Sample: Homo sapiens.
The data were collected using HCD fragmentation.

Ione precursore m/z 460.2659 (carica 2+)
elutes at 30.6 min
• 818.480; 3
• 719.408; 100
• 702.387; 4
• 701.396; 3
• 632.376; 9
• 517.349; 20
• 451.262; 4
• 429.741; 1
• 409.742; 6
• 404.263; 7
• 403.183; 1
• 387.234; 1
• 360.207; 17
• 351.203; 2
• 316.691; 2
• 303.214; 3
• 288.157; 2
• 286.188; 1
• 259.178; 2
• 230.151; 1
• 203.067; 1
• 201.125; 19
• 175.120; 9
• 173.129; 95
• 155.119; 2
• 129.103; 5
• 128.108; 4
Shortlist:
- TVSDLTKR [99%]
Formula: C38H70N12O14 | Precursor error: +4.1 ppm | Share of listed intensity explained: 96% | Order not fixed by the main ion series: none
Fragment matches:
  719.408 y6
  173.129 a2
  517.349 y4
  201.125 b2
  360.207 y6 2+
  175.120 y1
  632.376 y5
  404.263 y3
  409.742 y7 2+
  702.387 y6-NH3
  451.262 prec-H2O 2+
  701.396 y6-H2O
  818.480 y7
  303.214 y2
  351.203 y6-H2O 2+
  288.157 b3
  259.178 y4 2+
  316.691 y5 2+
  286.188 y2-NH3
  203.067 int(SD)
  387.234 y3-NH3
  230.151 int(TK)
  403.183 b4